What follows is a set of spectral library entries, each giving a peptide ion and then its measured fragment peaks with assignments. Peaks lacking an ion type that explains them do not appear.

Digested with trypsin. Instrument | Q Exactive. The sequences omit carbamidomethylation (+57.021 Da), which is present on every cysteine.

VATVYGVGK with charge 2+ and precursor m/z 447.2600
129.103(62.1) y1-H2O
130.087(22.8) y1-NH3
136.076(88.2) imm. Y
143.118(96.5) a2
145.097(3.9) int. AT-CO
147.113(29.2) y1
157.098(7.8) int. GV
171.113(53.1) b2
173.093(8.5) int. AT
173.129(54.6) int. TV-CO
183.113(13.3) int. TV-H2O
186.124(23.1) y2-H2O
187.108(7.0) y2-NH3
201.124(27.1) int. TV
204.135(87.9) y2
221.093(16.6) int. YG
235.144(6.1) int. VY-CO
254.151(25.1) b3-H2O
263.139(3.3) int. VY
272.161(7.4) b3
303.205(28.1) y3
320.161(22.1) int. VYG
360.226(58.8) y4
377.184(6.3) int. YGVG
421.209(16.8) int. TVYG
523.288(100.0) y5
573.303(8.0) b6-H2O
622.358(17.3) y6
723.403(25.2) y7
776.434(3.7) y8-H2O
794.437(14.2) y8
Chance of being right: 99%

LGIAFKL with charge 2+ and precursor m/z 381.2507
120.081(59.0) imm. F
132.103(6.9) y1
143.118(51.2) a2
157.134(6.2) int. IA-CO
171.113(69.9) b2
185.129(7.2) int. IA
191.119(18.9) int. AF-CO
219.115(6.2) int. AF
242.150(66.2) int. GIA
243.173(15.3) y2-NH3
260.198(100.0) y2
276.172(56.5) int. FK
284.198(3.3) b3
407.265(27.9) y3
478.302(24.4) y4
648.405(15.0) y6
Chance of being right: 99%